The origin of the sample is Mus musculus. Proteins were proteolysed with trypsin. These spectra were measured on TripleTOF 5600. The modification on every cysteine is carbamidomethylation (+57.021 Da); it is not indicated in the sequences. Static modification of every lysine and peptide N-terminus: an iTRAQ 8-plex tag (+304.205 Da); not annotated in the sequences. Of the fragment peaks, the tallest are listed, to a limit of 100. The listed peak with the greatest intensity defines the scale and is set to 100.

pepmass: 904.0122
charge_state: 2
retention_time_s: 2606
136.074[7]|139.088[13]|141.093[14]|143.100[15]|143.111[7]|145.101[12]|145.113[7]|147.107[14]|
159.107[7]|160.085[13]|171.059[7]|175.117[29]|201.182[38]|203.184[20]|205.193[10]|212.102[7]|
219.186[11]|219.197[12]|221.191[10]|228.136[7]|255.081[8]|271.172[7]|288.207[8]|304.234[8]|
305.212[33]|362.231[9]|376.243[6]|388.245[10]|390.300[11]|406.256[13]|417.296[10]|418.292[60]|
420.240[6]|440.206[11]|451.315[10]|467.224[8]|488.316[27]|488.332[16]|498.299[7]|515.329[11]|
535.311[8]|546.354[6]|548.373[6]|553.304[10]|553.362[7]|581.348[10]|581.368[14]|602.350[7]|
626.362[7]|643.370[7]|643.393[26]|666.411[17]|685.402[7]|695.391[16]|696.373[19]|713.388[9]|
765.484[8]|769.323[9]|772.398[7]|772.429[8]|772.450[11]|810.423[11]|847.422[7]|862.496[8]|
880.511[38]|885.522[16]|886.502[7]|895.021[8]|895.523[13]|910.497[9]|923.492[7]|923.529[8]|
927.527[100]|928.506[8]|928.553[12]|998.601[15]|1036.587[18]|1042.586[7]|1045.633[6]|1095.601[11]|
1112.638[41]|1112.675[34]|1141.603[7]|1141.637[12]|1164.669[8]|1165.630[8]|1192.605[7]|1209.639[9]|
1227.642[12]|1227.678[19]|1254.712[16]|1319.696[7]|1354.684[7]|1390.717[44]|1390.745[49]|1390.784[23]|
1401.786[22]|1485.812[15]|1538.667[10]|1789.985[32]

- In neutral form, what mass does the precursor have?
  That works out to 1806.010 Da: (m/z − 1.00728) × 2.

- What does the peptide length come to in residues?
  13 residues long.

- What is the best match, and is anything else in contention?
  1. TFLVDPNLDLSIR | 99%

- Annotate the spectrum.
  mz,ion
927.527,y8
880.511,b5
305.212,tag ion
175.117,y1
488.316,y4
1401.786,y12
666.411,b3
1254.712,y11
406.256,b1
895.523,p-18^2+ isotope
1141.637,y10
910.497,y8-17
535.311,b2-18
895.021,p-18^2+
288.207,y2
765.484,b4
862.496,b5-18
1319.696,b9
271.172,y2-17

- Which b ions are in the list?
  b1, b3, b4, b5 and b9.

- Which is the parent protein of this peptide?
  Gamma-tubulin complex component 2 (Tubgcp2, Q921G8), residues 245 to 257.

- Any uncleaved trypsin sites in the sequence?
  None present.

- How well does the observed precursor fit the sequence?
  Using the theoretical m/z of 904.0170, one obtains an error of -5.3 ppm.